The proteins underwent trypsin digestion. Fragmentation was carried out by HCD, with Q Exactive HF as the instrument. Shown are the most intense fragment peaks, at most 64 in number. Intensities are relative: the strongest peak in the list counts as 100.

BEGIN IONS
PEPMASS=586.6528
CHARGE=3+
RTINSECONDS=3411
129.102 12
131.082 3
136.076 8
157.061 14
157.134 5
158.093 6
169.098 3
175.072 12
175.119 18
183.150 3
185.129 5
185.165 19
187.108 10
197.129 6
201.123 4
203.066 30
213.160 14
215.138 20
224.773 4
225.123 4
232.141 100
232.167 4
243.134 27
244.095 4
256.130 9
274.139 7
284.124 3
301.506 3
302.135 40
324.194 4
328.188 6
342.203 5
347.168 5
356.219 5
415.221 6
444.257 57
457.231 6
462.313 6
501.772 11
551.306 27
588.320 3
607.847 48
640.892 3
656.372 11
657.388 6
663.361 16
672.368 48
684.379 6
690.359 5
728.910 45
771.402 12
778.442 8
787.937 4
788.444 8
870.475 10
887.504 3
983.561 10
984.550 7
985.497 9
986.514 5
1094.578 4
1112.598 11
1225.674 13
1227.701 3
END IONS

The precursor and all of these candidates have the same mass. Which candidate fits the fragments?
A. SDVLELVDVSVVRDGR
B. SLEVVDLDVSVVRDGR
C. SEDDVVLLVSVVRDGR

Select A (SDVLELVDVSVVRDGR). Matched b and y ion counts: 15 for A, 8 for B and 6 for C.

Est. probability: 99%
Identified fragments: [(175.119, "y1"), (232.141, "y2"), (347.168, "y3"), (788.444, "y7"), (887.504, "y8"), (444.257, "y8++"), (501.772, "y9++"), (551.306, "y10++"), (607.847, "y11++"), (672.368, "y12++"), (728.910, "y13++"), (778.442, "y14++"), (203.066, "b2"), (302.135, "b3"), (415.221, "b4"), (158.093, "y1-NH3"), (243.134, "y4-H2O++"), (684.379, "y6-NH3"), (342.203, "y6-H2O++"), (870.475, "y8-NH3"), (985.497, "y9-NH3"), (663.361, "y12-H2O++"), (284.124, "b3-H2O"), (175.072, "a2"), (274.139, "a3"), (169.098, "VS-H2O internal"), (185.165, "VL-CO internal"), (187.108, "VS internal"), (213.160, "VL internal"), (328.188, "DVL internal"), (356.219, "LEL internal"), (457.231, "DVLE internal")]